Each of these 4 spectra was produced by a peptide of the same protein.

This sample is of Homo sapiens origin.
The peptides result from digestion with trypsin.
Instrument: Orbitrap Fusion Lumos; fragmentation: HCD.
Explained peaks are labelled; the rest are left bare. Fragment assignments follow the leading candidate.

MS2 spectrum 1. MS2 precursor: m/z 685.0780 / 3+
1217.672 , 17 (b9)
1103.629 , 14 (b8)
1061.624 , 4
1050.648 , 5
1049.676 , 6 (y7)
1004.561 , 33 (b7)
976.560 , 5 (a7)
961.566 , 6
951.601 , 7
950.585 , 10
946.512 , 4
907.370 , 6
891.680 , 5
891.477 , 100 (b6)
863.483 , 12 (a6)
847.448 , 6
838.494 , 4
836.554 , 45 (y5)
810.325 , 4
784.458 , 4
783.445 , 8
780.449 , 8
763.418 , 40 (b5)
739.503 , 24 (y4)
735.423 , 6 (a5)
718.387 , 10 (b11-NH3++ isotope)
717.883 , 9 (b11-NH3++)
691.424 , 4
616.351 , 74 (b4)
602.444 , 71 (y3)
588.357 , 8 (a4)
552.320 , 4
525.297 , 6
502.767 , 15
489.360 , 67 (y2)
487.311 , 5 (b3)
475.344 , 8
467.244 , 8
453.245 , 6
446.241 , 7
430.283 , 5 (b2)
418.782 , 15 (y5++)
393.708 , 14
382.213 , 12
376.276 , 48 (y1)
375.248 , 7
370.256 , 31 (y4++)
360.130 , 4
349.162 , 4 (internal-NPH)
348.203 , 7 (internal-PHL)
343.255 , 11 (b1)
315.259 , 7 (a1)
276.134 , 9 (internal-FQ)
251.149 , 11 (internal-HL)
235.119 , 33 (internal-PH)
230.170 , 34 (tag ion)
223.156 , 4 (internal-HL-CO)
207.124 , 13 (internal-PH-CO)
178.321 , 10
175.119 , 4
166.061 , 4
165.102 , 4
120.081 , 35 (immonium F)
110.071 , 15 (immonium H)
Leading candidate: (tmt)-LSGEFQIVNPHLLK(tmt)
Assignment confidence: confident

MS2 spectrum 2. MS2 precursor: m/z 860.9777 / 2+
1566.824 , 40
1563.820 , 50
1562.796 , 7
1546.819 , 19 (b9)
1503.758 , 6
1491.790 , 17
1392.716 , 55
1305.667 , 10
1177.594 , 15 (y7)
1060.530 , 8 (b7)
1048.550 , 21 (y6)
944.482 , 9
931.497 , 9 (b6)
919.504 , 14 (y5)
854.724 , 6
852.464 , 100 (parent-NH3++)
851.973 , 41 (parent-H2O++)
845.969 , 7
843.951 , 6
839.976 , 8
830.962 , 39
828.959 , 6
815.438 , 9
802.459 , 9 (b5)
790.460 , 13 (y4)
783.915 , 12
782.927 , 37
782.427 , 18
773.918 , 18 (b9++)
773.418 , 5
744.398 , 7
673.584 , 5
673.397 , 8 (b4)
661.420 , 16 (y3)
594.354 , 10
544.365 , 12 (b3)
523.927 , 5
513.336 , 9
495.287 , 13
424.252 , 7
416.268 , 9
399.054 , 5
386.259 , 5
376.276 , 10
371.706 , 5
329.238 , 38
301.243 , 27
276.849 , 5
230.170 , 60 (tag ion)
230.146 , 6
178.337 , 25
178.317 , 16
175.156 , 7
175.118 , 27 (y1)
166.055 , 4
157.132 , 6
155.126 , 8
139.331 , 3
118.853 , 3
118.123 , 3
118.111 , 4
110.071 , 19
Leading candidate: VSK(tmt)EEEEK(tmt)ER
Assignment confidence: confident

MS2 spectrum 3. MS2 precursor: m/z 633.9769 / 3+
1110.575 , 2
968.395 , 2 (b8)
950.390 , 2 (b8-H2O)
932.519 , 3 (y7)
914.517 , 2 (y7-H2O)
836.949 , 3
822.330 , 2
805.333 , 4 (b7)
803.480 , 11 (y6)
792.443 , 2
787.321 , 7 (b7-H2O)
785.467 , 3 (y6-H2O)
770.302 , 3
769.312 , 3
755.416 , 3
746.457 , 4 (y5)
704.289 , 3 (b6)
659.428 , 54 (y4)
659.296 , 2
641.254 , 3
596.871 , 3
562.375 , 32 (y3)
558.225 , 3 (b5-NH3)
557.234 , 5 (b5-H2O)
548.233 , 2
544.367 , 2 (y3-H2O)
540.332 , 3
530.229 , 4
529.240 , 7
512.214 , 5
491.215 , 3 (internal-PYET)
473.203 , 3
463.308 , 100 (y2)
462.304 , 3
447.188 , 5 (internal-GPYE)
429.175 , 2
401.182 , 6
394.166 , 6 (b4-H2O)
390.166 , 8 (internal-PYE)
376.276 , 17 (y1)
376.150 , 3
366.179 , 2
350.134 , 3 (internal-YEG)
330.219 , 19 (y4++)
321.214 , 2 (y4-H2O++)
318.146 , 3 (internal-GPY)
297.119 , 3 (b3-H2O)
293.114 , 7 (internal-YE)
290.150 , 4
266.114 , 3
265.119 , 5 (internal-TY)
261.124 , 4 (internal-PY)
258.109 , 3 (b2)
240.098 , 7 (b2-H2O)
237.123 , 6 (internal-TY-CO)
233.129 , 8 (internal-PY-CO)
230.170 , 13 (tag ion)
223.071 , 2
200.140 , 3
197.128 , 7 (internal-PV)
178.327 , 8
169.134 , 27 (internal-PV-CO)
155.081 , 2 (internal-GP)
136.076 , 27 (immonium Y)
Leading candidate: EQGPYETYEGSPVSK(tmt)
Assignment confidence: confident

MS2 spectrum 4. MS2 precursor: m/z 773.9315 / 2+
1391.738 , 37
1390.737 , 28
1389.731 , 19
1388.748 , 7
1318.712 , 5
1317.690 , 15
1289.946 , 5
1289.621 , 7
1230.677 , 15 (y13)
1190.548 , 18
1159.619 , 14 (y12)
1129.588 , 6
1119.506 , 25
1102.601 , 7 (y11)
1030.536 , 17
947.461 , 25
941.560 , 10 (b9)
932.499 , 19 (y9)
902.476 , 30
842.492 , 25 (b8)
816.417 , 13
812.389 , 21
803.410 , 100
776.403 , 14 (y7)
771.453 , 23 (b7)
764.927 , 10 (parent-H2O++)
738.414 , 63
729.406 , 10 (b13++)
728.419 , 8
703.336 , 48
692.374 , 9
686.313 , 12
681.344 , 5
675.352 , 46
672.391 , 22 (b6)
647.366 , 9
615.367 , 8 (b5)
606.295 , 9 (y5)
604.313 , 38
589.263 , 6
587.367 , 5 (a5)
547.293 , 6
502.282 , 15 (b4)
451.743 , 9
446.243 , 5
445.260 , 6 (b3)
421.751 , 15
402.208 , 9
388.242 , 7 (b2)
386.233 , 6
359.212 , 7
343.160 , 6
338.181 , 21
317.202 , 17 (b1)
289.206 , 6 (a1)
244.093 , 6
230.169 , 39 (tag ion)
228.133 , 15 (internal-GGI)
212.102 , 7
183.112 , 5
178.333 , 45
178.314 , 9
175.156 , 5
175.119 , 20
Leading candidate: (tmt)-SAGGIGVAVSC(cam)IRA
Assignment confidence: confident

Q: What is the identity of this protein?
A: Ribonucleoside-diphosphate reductase large subunit (RRM1, P23921).

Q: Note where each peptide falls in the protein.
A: SAGGIGVAVSCIRA (244-257), EQGPYETYEGSPVSK (549-563), LSGEFQIVNPHLLK (630-643), VSKEEEEKER (763-772).

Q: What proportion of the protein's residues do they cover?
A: Residue count: 53 covered of 792 total (7%).